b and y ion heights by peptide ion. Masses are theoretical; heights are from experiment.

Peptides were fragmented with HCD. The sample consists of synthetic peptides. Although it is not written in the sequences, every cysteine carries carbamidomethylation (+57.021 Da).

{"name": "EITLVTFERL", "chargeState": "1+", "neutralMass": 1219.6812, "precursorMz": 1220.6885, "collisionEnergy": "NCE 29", "peaks": [[288.203,96.0,"y2"],[344.182,37.0,"b3"],[417.246,8.0,"y3"],[457.266,41.0,"b4"],[556.334,37.0,"b5"],[564.314,11.0,"y4"],[657.382,31.0,"b6"],[665.362,19.0,"y5"],[764.430,13.0,"y6"],[877.514,13.0,"y7"],[933.493,16.0,"b8"],[978.562,13.0,"y8"],[1089.594,100.0,"b9"],[1091.646,58.0,"y9"]]}

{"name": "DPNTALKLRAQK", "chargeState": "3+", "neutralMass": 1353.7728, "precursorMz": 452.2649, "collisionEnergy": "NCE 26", "peaks": [[147.113,21.4,"y1"],[213.087,14.3,"b2"],[308.200,7.1,"y5 2+"],[327.130,4.8,"b3"],[372.248,4.8,"y6 2+"],[427.243,7.1,"b8 2+"],[428.178,2.4,"b4"],[428.790,11.9,"y7 2+"],[464.309,31.0,"y8 2+"],[514.832,52.4,"y9 2+"],[571.854,100.0,"y10 2+"],[604.841,7.1,"b11 2+"],[615.394,7.1,"y5"],[620.380,11.9,"y11 2+"],[743.489,4.8,"y6"],[856.573,4.8,"y7"]]}

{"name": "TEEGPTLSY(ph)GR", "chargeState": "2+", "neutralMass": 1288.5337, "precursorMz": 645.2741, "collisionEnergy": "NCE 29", "peaks": [[175.119,2.0,"y1"],[231.098,78.0,"b2"],[232.140,5.0,"y2"],[360.140,20.0,"b3"],[417.162,10.0,"b4"],[437.197,41.0,"y7 2+"],[465.708,14.0,"y8 2+"],[475.170,15.0,"y3"],[530.229,17.0,"y9 2+"],[562.202,100.0,"y4"],[594.750,2.0,"y10 2+"],[615.262,2.0,"b6"],[675.286,41.0,"y5"],[728.346,2.0,"b7"],[776.334,18.0,"y6"],[873.387,67.0,"y7"],[930.408,90.0,"y8"],[1059.451,33.0,"y9"]]}

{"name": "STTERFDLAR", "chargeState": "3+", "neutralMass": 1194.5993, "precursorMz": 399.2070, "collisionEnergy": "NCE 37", "peaks": [[175.119,94.0,"y1"],[189.087,20.0,"b2"],[246.156,28.0,"y2"],[311.171,1.0,"y5 2+"],[359.240,100.0,"y3"],[389.222,38.0,"y6 2+"],[453.743,38.0,"y7 2+"],[474.267,34.0,"y4"],[504.267,95.0,"y8 2+"],[554.791,18.0,"y9 2+"],[621.336,51.0,"y5"],[906.479,2.0,"y7"]]}